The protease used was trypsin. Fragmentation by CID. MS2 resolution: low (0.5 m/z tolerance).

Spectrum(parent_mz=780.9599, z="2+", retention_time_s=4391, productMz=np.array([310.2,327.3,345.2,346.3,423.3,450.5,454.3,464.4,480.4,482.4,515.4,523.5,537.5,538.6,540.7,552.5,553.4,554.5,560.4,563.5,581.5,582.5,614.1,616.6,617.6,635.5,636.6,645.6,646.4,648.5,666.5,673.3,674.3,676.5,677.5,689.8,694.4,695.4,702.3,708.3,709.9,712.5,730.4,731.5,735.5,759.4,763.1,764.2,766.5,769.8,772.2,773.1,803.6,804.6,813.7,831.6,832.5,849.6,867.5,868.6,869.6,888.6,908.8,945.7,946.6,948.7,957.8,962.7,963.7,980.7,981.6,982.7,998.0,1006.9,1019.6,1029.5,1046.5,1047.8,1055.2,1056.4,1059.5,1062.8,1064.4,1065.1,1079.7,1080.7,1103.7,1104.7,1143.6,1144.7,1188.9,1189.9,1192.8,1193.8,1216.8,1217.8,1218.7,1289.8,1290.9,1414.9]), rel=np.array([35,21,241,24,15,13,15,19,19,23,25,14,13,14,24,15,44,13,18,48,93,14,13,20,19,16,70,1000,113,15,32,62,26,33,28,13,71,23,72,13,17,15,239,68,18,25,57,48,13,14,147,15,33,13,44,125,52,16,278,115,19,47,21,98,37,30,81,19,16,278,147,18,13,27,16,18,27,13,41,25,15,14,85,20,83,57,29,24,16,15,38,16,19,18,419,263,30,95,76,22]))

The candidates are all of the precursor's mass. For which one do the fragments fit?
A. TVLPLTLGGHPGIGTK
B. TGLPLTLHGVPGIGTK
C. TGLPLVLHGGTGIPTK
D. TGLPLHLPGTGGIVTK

C, TGLPLVLHGGTGIPTK.

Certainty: 99%
Fragment matches:
645.6: y13++
1216.8: b13
867.5: y9
980.7: y10
1217.8: b13 13C
345.2: y3
730.4: y8
772.2: precursor-H2O++
981.6: y10 13C
831.6: b8
868.6: y9 13C
945.7: b10
1289.8: y13
581.5: b6
1079.7: y11
1290.9: y13 13C
694.4: b7
731.5: y8 13C
673.3: y7
1080.7: y11 13C
832.5: b8 13C
563.5: b6-H2O
888.6: b9
553.4: a6
813.7: b8-H2O
1188.9: a13
946.6: b10 13C
676.5: b7-H2O
803.6: a8
666.5: a7
1103.7: b12
1046.5: b11
674.3: y7 13C
515.4: y5
1104.7: b12 13C
695.4: b7 13C
482.4: b5
1414.9: b15
327.3: y3-H2O
616.6: y6
582.5: b6 13C